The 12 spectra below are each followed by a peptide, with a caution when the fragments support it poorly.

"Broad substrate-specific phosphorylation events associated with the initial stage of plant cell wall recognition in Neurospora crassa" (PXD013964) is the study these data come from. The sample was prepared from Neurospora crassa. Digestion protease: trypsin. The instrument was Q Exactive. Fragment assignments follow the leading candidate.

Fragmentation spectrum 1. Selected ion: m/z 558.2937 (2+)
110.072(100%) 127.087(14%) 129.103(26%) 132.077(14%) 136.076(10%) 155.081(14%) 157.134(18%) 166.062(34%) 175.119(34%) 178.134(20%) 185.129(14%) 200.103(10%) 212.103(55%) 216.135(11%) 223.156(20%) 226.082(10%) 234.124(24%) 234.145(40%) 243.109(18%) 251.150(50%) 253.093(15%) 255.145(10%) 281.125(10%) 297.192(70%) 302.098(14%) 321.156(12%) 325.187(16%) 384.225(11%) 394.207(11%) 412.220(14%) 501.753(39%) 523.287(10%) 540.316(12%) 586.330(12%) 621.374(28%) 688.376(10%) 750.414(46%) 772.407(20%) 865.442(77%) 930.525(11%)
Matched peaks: Imm-H = 110.072, Imm-Y = 136.076, y1 = 175.119, a2 = 223.156, b2 = 251.150, HD internal = 253.093, DEG internal = 302.098, y2-NH3 = 321.156, y8²⁺ = 501.753, y5 = 621.374, y6 = 750.414, y7 = 865.442
Peptide call: LHDEGLIYR - very strong
Modified residues: none
Chemical formula: C50H78N14O15
Share of listed intensity explained: 45%
Protein match: Valine--tRNA ligase, mitochondrial (cyt-20, P28350)
Measured neutral mass: 1114.573 Da

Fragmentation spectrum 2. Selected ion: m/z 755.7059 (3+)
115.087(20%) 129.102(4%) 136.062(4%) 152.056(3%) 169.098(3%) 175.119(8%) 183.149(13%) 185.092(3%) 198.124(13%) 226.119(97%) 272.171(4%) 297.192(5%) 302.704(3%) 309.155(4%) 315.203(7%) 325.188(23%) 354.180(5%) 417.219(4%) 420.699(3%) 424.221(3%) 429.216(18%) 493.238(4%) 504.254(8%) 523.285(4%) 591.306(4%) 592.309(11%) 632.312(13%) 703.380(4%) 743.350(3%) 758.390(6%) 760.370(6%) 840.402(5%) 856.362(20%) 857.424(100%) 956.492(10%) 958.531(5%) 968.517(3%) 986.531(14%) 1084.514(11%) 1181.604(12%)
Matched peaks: PA internal = 169.098, y1 = 175.119, PS internal = 185.092, PQ-CO internal = 198.124, PQ internal = 226.119, PQV internal = 325.188, PQQ internal = 354.180, y4 = 417.219, y8-NH3²⁺ = 420.699, PSPAA internal = 424.221, y8²⁺ = 429.216, y5 = 504.254, b6 = 523.285, y11²⁺ = 591.306, b7-H3PO4 = 592.309, y6 = 632.312, y7-NH3 = 743.350, y7 = 760.370, y8-NH3 = 840.402, b9-H2O = 856.362, y8 = 857.424, y9 = 956.492, b11-H3PO4 = 986.531, b11 = 1084.514, y11 = 1181.604
Peptide call: VPSPAAS(+79.97)PSPIPQVPQQSGGQR - moderate; alternatively VPSPAASPS(+79.97)PIPQVPQQSGGQR - very weak
Protein match: MIF4G domain-containing protein (NCU07868, U9WGE0)
Measured neutral mass: 2264.096 Da

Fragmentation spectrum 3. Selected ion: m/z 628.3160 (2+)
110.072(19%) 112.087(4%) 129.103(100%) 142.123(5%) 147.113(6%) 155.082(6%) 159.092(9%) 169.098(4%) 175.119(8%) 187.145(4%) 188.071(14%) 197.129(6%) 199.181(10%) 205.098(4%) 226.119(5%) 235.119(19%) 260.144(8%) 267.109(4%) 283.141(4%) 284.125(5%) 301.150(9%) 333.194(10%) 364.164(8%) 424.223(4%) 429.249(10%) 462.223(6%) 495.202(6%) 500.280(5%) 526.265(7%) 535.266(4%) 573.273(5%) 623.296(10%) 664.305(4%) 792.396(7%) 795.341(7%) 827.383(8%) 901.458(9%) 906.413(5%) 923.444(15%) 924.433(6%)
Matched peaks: Imm-H = 110.072, Imm-W = 159.092, b2-NH3 = 169.098, y1 = 205.098, b3-H2O = 283.141, b3-NH3 = 284.125, b3 = 301.150, y2 = 333.194, PHE internal = 364.164, b4 = 429.249, b8²⁺ = 462.223, PHEM internal = 495.202, b9²⁺ = 526.265, PHEMK internal = 623.296, b7 = 792.396, y6 = 827.383, b8-NH3 = 906.413, b8 = 923.444
Peptide call: KGDKPHEMKW - very strong
Modified residues: none
Chemical formula: C56H86N16O15S
Share of listed intensity explained: 37%
Protein match: 60S ribosomal protein L6 (NCU02707, Q7SH22)
Measured neutral mass: 1254.617 Da

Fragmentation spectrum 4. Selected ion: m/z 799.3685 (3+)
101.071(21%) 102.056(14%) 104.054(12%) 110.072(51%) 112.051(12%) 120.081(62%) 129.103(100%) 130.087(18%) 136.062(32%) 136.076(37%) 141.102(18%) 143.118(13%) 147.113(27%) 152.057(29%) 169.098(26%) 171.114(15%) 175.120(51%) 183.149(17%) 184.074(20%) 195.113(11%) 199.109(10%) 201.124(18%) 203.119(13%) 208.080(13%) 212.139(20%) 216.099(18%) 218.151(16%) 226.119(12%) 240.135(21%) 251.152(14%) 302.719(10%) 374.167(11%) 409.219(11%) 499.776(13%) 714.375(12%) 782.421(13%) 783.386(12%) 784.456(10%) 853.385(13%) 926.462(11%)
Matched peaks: Imm-Q = 101.071, Imm-E = 102.056, Imm-H = 110.072, y1-H2O = 129.103, y1-NH3 = 130.087, y1 = 147.113, y2-NH3 = 201.124, b2-H2O = 212.139, y2 = 218.151, y14-H3PO4²⁺ = 783.386, b15-NH3²⁺ = 853.385
Peptide call: KTTSDSLT(+79.97)AEDDHLKQQAEAK - very weak; alternatively KTTS(+79.97)DSLTAEDDHLKQQAEAK - very weak; alternatively KTTSDS(+79.97)LTAEDDHLKQQAEAK - very weak; alternatively KT(+79.97)TSDSLTAEDDHLKQQAEAK - very weak
Measured neutral mass: 2395.084 Da

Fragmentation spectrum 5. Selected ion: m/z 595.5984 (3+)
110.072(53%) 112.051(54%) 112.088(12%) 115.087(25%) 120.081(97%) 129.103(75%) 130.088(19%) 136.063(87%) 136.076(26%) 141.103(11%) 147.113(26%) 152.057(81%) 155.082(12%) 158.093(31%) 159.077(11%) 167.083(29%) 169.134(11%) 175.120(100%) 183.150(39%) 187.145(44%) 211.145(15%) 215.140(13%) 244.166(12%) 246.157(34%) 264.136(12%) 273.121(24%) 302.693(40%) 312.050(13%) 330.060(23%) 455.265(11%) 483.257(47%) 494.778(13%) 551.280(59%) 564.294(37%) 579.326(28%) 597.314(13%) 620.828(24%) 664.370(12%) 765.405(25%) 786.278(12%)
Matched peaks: Imm-R-NH3 = 112.088, Imm-F = 120.081, y1-NH3 = 158.093, y1 = 175.120, y5 = 551.280, y6 = 664.370, y7 = 765.405, b7 = 786.278
Peptide call: RSSSS(+79.97)SNFSTITTSSR - very weak; alternatively RSSS(+79.97)SSNFSTITTSSR - very weak; alternatively RSS(+79.97)SSSNFSTITTSSR - very weak; alternatively RS(+79.97)SSSSNFSTITTSSR - very weak
Measured neutral mass: 1783.773 Da

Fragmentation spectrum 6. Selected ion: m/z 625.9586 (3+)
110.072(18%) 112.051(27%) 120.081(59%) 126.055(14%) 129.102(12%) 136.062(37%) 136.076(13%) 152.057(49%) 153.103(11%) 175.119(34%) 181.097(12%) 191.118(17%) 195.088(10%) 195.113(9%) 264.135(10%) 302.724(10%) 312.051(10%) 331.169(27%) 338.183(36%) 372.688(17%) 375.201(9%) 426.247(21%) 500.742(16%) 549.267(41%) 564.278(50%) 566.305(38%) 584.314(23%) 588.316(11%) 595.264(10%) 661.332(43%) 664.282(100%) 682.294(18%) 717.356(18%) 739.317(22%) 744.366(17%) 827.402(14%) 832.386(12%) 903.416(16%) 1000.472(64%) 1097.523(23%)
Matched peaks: y1 = 175.119, PP internal = 195.113, y3 = 375.201, b4-H3PO4 = 426.247, y9²⁺ = 500.742, y10²⁺ = 549.267, b6-H3PO4 = 584.314, y5 = 588.316, b5 = 595.264, b6-H2O = 664.282, b6 = 682.294, y6 = 717.356, y7 = 832.386, y8 = 903.416, y9 = 1000.472, y10 = 1097.523
Peptide call: RSS(+79.97)LASPPPADENVAER - weak; alternatively RS(+79.97)SLASPPPADENVAER - weak
Protein match: Uncharacterized protein (NCU01722, V5INA4)
Measured neutral mass: 1874.854 Da

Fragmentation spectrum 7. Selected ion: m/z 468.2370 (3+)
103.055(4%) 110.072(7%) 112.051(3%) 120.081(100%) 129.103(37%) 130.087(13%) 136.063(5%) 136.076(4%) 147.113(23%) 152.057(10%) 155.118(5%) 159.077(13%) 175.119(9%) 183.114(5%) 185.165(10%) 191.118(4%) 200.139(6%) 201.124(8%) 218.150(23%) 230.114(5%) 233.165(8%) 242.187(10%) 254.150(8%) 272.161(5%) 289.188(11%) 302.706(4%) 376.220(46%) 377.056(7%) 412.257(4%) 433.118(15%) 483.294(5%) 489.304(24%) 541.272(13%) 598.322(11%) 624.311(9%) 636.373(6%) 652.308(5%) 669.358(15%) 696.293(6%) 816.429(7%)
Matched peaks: Imm-F = 120.081, y1-H2O = 129.103, y1-NH3 = 130.087, y1 = 147.113, SA internal = 159.077, y2-H2O = 200.139, y2-NH3 = 201.124, y2 = 218.150, SAA internal = 230.114, b2 = 242.187, y3-NH3 = 272.161, y3 = 289.188, y4 = 376.220, b4-H3PO4 = 412.257, b5-H3PO4 = 483.294, y5 = 489.304, b6-H3PO4 = 598.322, y6 = 636.373, b7-H3PO4 = 669.358, b6 = 696.293, b8-H3PO4 = 816.429
Peptide call: KIS(+79.97)TADAFISAAK - moderate; alternatively KIST(+79.97)ADAFISAAK - very weak
Protein match: nicotinate phosphoribosyltransferase (nic-6, Q7SI03)
Measured neutral mass: 1401.689 Da

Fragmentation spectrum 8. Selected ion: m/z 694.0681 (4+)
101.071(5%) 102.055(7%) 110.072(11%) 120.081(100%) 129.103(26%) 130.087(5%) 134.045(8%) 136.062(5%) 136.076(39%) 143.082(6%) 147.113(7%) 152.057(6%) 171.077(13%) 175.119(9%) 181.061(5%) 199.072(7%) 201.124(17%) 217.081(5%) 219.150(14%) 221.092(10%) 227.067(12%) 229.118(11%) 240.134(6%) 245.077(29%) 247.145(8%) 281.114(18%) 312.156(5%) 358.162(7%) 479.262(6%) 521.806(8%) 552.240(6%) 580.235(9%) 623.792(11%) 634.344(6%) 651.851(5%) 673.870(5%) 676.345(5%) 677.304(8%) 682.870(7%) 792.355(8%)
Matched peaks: a1 = 102.055, Imm-H = 110.072, Imm-F = 120.081, y1-H2O = 129.103, y1-NH3 = 130.087, Imm-Y = 136.076, y1 = 147.113, DI-CO internal = 201.124, a2 = 217.081, YG internal = 221.092, b2-H2O = 227.067, DI internal = 229.118, b2 = 245.077, b3 = 358.162, PTDEH internal = 580.235, y12²⁺ = 634.344, y13-H2O²⁺ = 673.870, y13²⁺ = 682.870
Peptide call: EDIYGAT(+79.97)PTDEHPPPFPPRPTSSGK - very weak; alternatively EDIY(+79.97)GATPTDEHPPPFPPRPTSSGK - very weak; alternatively EDIYGATPT(+79.97)DEHPPPFPPRPTSSGK - very weak
Measured neutral mass: 2772.243 Da

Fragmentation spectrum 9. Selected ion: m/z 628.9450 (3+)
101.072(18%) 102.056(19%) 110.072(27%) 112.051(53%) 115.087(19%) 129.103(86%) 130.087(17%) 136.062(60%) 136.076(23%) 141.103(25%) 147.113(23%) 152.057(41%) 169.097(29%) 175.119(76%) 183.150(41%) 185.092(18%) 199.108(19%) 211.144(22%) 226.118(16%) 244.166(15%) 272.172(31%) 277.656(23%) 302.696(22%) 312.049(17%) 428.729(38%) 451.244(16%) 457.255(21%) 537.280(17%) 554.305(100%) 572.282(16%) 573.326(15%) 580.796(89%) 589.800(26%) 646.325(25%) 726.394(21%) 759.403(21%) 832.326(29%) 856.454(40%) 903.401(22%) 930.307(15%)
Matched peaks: Imm-Q = 101.072, Imm-E = 102.056, y1-H2O = 129.103, y1-NH3 = 130.087, y1 = 147.113, y8²⁺ = 428.729, y6 = 646.325, y7 = 759.403, b8-H3PO4 = 832.326, y8 = 856.454, b8 = 930.307
Peptide call: S(+79.97)MRDSSEGVPLEQNAGK - very weak; alternatively SMRDS(+79.97)SEGVPLEQNAGK - very weak; alternatively SMRDSS(+79.97)EGVPLEQNAGK - very weak
Protein match: Spa2-like protein (spa2, V5IQM7)
Measured neutral mass: 1883.813 Da

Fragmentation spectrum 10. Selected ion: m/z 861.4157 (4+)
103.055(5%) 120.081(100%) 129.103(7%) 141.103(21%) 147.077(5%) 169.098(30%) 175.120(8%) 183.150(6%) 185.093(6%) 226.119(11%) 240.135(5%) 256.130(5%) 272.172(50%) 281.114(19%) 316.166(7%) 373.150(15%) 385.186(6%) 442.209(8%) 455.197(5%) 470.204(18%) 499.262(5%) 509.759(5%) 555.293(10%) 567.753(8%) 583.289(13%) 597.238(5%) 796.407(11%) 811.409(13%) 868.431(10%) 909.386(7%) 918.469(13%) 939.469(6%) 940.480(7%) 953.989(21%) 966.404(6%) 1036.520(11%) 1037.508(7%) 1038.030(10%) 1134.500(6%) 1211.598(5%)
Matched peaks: Imm-F = 120.081, AP-CO internal = 141.103, AP internal = 169.098, y1 = 175.120, SP internal = 185.093, PGA internal = 226.119, APA internal = 240.135, SPA internal = 256.130, y2 = 272.172, PFA internal = 316.166, b3 = 373.150, a4 = 442.209, y8²⁺ = 455.197, b4 = 470.204, y5-H3PO4 = 499.262, a5 = 555.293, y11²⁺ = 567.753, b5 = 583.289, y5 = 597.238, b14²⁺ = 796.407, y8-H3PO4 = 811.409, y9-H3PO4 = 868.431, y8 = 909.386, b16²⁺ = 918.469, y10-H3PO4 = 939.469, y10-H3PO4 isotope = 940.480, b17²⁺ = 953.989, y9 = 966.404, y11-H3PO4 = 1036.520, b19²⁺ = 1038.030, y11 = 1134.500
Peptide call: (-17.03)-QFNPLIHEFRPGATPFAPAFSPAGPSQASS(+79.97)PR - moderate; alternatively (-17.03)-QFNPLIHEFRPGATPFAPAFSPAGPSQAS(+79.97)SPR - very weak
Protein match: LsmAD domain-containing protein (NCU05400, Q1K8R9)
Measured neutral mass: 3441.634 Da

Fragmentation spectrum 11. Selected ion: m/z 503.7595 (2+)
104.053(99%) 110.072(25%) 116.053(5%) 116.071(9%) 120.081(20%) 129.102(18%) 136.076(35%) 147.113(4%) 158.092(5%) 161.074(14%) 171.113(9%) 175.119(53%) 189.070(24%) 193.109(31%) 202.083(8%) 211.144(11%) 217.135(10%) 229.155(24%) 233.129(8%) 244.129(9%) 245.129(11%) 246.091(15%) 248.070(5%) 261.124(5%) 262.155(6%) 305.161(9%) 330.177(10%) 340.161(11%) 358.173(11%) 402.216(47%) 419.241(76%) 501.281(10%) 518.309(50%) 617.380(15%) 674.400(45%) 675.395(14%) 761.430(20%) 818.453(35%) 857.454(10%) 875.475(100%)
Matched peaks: Imm-M = 104.053, Imm-F = 120.081, y1-NH3 = 158.092, a2 = 161.074, y1 = 175.119, b2 = 189.070, GGS internal = 202.083, PF-CO internal = 217.135, SGV internal = 244.129, PF internal = 245.129, b3 = 246.091, y2-NH3 = 305.161, y3-NH3 = 402.216, y3 = 419.241, y4-NH3 = 501.281, y4 = 518.309, y5 = 617.380, y6 = 674.400, y7 = 761.430, y8 = 818.453, y9 = 875.475
Peptide call: MGGSGVVPFR - very strong
Modified residues: none
Chemical formula: C44H71N13O12S
Share of listed intensity explained: 73%
Protein match: RNA binding protein (NCU06684, V5ILH6)
Measured neutral mass: 1005.504 Da

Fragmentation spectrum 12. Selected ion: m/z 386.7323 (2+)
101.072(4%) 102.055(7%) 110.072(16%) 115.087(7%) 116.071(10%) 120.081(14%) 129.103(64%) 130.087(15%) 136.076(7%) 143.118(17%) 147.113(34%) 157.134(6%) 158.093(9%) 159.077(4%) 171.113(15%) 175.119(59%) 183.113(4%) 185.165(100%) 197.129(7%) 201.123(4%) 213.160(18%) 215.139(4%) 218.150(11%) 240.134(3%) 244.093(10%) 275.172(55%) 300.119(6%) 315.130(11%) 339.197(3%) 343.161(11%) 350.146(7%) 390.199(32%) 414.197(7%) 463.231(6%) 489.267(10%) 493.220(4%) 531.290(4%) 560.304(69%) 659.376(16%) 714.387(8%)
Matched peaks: y1-H2O = 129.103, y1-NH3 = 130.087, VA-CO internal = 143.118, y1 = 147.113, VA internal = 171.113, a2 = 185.165, y2-NH3 = 201.123, b2 = 213.160, y2 = 218.150, DGA internal = 244.093, y3 = 275.172, AVDG internal = 343.161, y4 = 390.199, y5 = 489.267, y6 = 560.304, y7 = 659.376
Peptide call: LVAVDGAK - very strong
Modified residues: none
Chemical formula: C34H61N9O11
Share of listed intensity explained: 69%
Protein match: Branched-chain-amino-acid aminotransferase (NCU04292, Q1K779)
Measured neutral mass: 771.450 Da